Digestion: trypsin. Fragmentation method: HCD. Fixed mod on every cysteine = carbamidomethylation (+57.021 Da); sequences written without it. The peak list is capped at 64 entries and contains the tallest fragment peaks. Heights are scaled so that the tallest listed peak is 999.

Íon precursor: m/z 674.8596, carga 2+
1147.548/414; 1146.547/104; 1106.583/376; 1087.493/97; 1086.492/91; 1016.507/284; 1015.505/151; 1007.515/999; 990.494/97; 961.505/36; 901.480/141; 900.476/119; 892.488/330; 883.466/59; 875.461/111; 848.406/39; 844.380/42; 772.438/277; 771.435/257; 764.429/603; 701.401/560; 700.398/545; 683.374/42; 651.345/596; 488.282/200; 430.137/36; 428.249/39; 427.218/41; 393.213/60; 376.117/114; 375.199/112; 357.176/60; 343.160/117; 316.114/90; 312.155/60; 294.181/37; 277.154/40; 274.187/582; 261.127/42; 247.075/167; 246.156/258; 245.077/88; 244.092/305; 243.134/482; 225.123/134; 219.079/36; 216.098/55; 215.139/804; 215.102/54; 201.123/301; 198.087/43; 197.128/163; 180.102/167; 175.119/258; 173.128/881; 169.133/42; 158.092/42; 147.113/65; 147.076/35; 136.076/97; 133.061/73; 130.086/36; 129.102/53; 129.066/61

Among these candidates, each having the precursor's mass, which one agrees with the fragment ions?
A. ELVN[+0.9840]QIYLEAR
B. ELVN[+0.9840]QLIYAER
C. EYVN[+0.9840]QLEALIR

A, ELVN[+0.9840]QIYLEAR. b and y ions matched to peaks: 10 for A, 8 for B and 1 for C.

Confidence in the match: confident
Peak annotations: 136.076 -> immonium Y, 158.092 -> y1-NH3, 175.119 -> y1, 215.102 -> internal VN[+0.9840], 215.139 -> a2, 216.098 -> internal N[+0.9840]Q-CO, 225.123 -> b2-H2O, 243.134 -> b2, 244.092 -> internal N[+0.9840]Q, 246.156 -> y2, 277.154 -> internal IY, 343.160 -> internal VN[+0.9840]Q, 357.176 -> internal N[+0.9840]QI, 375.199 -> y3, 488.282 -> y4, 651.345 -> y5, 764.429 -> y6, 875.461 -> y7-NH3, 892.488 -> y7, 990.494 -> y8-NH3, 1007.515 -> y8, 1106.583 -> y9